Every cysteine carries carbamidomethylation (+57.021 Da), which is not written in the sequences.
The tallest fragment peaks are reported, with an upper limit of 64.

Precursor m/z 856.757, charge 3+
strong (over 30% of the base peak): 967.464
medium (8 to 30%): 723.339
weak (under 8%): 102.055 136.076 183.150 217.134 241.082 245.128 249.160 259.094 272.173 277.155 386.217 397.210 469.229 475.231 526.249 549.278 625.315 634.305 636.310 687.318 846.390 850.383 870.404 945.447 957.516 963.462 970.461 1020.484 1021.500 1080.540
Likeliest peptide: IYLN(+0.98)ETEVGPLEELPFSSYNPR
Probability correct: 0.95
Theoretical neutral mass: 2567.2432 Da | Share of listed intensity explained: 93% | Cleavages seen: 12 of 21 | From protein: MIP05510p (CG12973, Q9VP43) | Taxon: Drosophila melanogaster | Measured neutral mass: 2567.249 Da | Residues whose order the peaks leave open: I1-Y2, L3-E5, T6-V8, P10-E13, P21-R22
Fragment matches: y8+ 967.464, y6+ 723.339, y7+ 870.404, b2+ 277.155, y5+ 636.310, PF-CO internal 217.134, a2+ 249.160, b5+ 634.305, imm(Y) 136.076, EE internal 259.094, y2+ 272.173, y9+ 1080.540, b8+ 963.462, PF internal 245.128, imm(E) 102.055, PLEE internal 469.229, GPLE internal 397.210, b8-H2O+ 945.447, y4+ 549.278, b9+ 1020.484, b7-H2O+ 846.390, y8-H2O++ 475.231, y3+ 386.217, EE-H2O internal 241.082

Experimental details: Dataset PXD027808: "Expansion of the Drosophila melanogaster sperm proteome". Derived from Drosophila melanogaster. Experimental condition: strain: w1118; material: sperm from seminal vesicles; time: 7 days old; medium: cornmeal medium. Digestion was done with trypsin. Instrument = Q Exactive.